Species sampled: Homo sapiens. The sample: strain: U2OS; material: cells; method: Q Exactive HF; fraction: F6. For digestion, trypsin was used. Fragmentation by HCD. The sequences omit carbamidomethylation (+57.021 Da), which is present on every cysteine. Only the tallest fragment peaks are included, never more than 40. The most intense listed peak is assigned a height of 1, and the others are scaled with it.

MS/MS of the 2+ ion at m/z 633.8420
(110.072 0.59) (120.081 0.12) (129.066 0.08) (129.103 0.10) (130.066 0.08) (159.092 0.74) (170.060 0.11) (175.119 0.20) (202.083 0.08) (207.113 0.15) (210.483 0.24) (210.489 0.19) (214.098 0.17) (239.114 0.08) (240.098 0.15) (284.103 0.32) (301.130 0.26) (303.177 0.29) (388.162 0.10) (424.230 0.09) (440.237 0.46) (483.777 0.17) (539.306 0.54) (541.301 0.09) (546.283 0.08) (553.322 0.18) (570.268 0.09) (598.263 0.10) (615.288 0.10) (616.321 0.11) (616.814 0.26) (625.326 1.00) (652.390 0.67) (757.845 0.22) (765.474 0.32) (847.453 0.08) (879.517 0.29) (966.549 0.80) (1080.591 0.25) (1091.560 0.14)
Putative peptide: WNSNLVIHQR (prob. 0.55); alternatively WNSNLIVHQR (prob. 0.35)
More than one peptide fits the precursor and some of the fragments.
Neutral mass: 1265.669 Da
Assignments (best match):
110.072: imm(H)
159.092: imm(W)
175.119: y1+
202.083: int(NS)
284.103: b2-NH3+
301.130: b2+
303.177: y2+
388.162: b3+
440.237: y3+
483.777: y8++
553.322: y4+
598.263: b5-NH3+
615.288: b5+
625.326: precursor-NH3++
652.390: y5+
765.474: y6+
879.517: y7+
966.549: y8+
1080.591: y9+